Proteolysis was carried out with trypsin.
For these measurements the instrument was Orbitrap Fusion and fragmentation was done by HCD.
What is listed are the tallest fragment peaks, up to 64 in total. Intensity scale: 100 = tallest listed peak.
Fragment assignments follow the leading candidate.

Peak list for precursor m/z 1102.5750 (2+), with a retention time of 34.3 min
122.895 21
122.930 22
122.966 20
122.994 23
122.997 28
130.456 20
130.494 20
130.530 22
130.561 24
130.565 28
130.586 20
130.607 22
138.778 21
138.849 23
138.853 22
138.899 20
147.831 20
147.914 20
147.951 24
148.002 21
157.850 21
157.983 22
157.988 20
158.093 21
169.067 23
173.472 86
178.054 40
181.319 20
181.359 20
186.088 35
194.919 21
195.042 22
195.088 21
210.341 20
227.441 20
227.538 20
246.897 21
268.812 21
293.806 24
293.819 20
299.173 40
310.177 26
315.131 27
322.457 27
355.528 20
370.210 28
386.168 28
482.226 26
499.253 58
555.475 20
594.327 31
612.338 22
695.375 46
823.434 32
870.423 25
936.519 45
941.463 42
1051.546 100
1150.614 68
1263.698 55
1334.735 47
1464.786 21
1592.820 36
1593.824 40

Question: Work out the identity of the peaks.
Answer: y9 = 1051.546; y10 = 1150.614; b5 = 499.253; y11 = 1263.698; y12 = 1334.735; y6 = 695.375; y8 = 936.519; b9 = 941.463; b3 = 299.173; y14 isotope = 1593.824; y14 = 1592.820; NA internal = 186.088; y7 = 823.434; y5 = 594.327; b4 = 370.210; NAE internal = 315.131; b5-NH3 = 482.226; y2 = 310.177; b8 = 870.423; b6 = 612.338; NA-CO internal = 158.093

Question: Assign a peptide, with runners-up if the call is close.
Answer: AINAEIEEALVDIQTGQVYK (very high, 98%)

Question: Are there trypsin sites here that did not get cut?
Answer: None present.

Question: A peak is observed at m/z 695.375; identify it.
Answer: m/z 695.375 is labelled y6, which refers to the last 6 residues (TGQVYK), charge 1+.

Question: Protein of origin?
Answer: DNA-directed RNA polymerase subunit beta (rpoB, Q1Q128, Kuenenia stuttgartiensis), residues 894 to 913.

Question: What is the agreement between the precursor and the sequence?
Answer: m/z (calc) = 1102.5759; error = -0.8 ppm.